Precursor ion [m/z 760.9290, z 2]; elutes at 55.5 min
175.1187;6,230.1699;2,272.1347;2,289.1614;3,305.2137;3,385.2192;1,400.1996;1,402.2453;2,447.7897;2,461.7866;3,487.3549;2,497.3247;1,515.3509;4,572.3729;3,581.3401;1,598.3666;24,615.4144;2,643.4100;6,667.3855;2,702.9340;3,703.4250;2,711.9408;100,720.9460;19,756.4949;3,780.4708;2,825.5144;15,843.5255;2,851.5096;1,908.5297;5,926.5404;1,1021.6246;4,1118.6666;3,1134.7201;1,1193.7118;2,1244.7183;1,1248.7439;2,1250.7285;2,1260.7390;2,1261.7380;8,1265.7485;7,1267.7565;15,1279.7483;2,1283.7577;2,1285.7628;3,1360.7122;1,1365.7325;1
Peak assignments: 175.1187 [y1 +R], 289.1614 [y2 +N], 402.2453 [y3 +L], 598.3666 [y5 +PV], 515.3509 [b2 +[TMTpro]-PL], 572.3729 [b3 +G], 643.4100 [b4 +A], 756.4949 [b5 +I], 272.1347 [y2-NH3], 385.2192 [y3-NH3], 581.3401 [y5-NH3], 667.3855 [y6-H3PO4], 780.4708 [y7-H3PO4], 851.5096 [y8-H3PO4], 908.5297 [y9-H3PO4], 825.5144 [b6-H3PO4], 1134.7201 [b9-H3PO4], 487.3549 [a2], 615.4144 [a4], 711.9408 [precursor-H3PO4++], 305.2137 [tag ion]
Best match: [TMTpro]-PLGAIS[Phospho]PVLNR - secure
Precursor mass error: -0.9 ppm
Cleavages seen: 8 of 10
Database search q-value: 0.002
Protein: PDZ domain-containing protein 8 (PDZD8, Q8NEN9)
Neutral mass: 1519.843 Da
Order not shown by the fragments: P1-L2, P7-V8

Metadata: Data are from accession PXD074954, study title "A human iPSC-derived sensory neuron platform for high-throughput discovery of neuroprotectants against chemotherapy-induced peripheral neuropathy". Source organism: Homo sapiens. Conditions of this sample: run type: fraction series; extract: Fe-NTA phosphopeptide enrichment; fraction: 11. Proteins were digested with trypsin. The instrument was Orbitrap Ascend, and the fragmentation method was HCD.